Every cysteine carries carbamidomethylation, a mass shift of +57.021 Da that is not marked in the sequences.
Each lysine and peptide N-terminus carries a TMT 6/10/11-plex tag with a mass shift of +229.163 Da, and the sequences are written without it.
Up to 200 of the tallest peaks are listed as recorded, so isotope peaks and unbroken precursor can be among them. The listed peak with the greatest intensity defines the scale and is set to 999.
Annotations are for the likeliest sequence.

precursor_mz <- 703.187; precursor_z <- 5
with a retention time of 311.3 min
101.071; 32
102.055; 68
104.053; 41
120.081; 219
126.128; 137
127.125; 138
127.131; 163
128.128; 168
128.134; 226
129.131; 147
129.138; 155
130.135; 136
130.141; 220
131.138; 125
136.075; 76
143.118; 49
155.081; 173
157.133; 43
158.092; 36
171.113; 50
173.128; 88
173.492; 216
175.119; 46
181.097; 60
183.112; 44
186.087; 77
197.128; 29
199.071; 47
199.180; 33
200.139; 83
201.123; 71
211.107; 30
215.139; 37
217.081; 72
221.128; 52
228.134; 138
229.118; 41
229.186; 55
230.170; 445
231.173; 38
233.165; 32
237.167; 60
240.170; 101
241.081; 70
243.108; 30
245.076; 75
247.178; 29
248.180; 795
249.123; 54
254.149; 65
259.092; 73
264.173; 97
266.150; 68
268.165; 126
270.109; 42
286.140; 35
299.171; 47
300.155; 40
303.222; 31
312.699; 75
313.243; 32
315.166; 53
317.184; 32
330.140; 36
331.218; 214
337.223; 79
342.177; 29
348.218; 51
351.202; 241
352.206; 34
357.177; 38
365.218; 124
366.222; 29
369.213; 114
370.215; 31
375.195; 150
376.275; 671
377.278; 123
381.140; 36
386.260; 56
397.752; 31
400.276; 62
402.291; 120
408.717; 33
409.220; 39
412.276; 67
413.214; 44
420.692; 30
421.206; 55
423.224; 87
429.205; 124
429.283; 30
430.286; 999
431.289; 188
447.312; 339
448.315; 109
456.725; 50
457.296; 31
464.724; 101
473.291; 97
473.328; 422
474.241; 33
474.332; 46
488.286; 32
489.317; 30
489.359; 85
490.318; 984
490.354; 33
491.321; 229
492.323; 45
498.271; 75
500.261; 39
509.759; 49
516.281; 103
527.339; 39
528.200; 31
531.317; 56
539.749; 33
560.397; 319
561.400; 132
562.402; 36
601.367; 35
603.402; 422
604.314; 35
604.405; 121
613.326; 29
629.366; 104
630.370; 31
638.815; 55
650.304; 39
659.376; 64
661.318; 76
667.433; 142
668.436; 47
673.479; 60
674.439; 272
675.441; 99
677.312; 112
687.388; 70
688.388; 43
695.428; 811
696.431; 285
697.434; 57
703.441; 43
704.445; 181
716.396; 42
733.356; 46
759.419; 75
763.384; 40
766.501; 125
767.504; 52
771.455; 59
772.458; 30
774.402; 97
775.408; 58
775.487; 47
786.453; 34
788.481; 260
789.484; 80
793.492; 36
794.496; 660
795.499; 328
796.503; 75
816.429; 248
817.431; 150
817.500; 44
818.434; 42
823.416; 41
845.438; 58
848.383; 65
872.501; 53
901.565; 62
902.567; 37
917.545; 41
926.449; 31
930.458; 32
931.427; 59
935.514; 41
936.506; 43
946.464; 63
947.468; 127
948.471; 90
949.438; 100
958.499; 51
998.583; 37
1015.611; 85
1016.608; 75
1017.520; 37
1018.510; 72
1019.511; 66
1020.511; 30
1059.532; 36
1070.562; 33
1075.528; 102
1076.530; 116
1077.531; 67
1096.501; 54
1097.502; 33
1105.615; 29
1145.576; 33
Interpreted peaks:
* 101.07 = imm(Q)
* 102.06 = imm(E)
* 120.08 = imm(F)
* 126.13 = reporter
* 127.13 = reporter
* 127.13 = reporter
* 128.13 = reporter
* 128.13 = reporter
* 129.13 = reporter
* 129.14 = reporter
* 130.14 = reporter
* 130.14 = reporter
* 131.14 = reporter
* 143.12 = int AV-CO
* 155.08 = int PG
* 158.09 = int GQ-CO
* 171.11 = int AV
* 173.13 = int LS-CO
* 183.11 = int LS-H2O
* 186.09 = int GQ
* 197.13 = int VP
* 199.07 = int SE-H2O
* 200.14 = int IN-CO
* 201.12 = int LS
* 215.14 = int IT
* 217.08 = int SE
* 221.13 = int TF-CO
* 228.13 = int IN
* 230.17 = tag ion
* 231.17 = tag ion iso1
* 241.08 = int EE-H2O
* 243.11 = int GGQ
* 249.12 = int TF
* 254.15 = int VPG
* 259.09 = int EE
* 266.15 = int PPA
* 268.17 = int PAV
* 299.17 = int LNA
* 303.22 = a1
* 315.17 = int SIN
* 330.14 = int SGGQ
* 331.22 = b1
* 342.18 = int NLN
* 365.22 = int VPPA
* 366.22 = int VPPA iso1
* 369.21 = int PGIT
* 370.22 = int PGIT iso1
* 376.28 = y1
* 377.28 = y1 iso1
* 402.29 = a2
* 412.28 = b2-H2O
* 413.21 = int NLNA
* 430.29 = b2
* 431.29 = b2 iso1
* 473.29 = y2-NH3
* 490.32 = y2
* 491.32 = y2 iso1
* 492.32 = y2 iso2
* 516.28 = int PGITF
* 527.34 = b3
* 603.40 = y3
* 604.41 = y3 iso1
* 629.37 = int PGITFL
* 630.37 = int PGITFL iso1
* 667.43 = a5
* 668.44 = a5 iso1
* 674.44 = y4
* 675.44 = y4 iso1
* 695.43 = b5
* 696.43 = b5 iso1
* 697.43 = b5 iso2
* 766.50 = a6
* 767.50 = a6 iso1
* 771.46 = y5-NH3
* 772.46 = y5-NH3 iso1
* 788.48 = y5
* 789.48 = y5 iso1
* 794.50 = b6
* 795.50 = b6 iso1
* 796.50 = b6 iso2
* 901.57 = y6
* 902.57 = y6 iso1
* 998.58 = y7-NH3
* 1015.61 = y7
* 1016.61 = y7 iso1
Shortlist:
* TVPPAVPGITFLSGGQSEEEASINLNAINK: 90%
Modifications: only the fixed ones | Theoretical neutral mass: 3510.8976 Da | Share of listed intensity explained: 59% | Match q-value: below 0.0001 | Neutral mass: 3510.899 Da
Likely interfering peptide: NLTEEMAGLDEIIAK, charge 3, m/z 702.39; its peaks: y2 447.31, b2 457.30, y3 560.40, y4 673.48, b4 687.39, b5 816.43, y6 917.55, b6 947.47, b7 1018.51, b8 1075.53

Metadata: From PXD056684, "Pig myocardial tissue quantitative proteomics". Material from Sus scrofa domesticus was analysed. Conditions of this sample: strain: Large White; material: myocardial tissue. Proteolytic enzyme: trypsin. Instrument and fragmentation method: Orbitrap Fusion, HCD.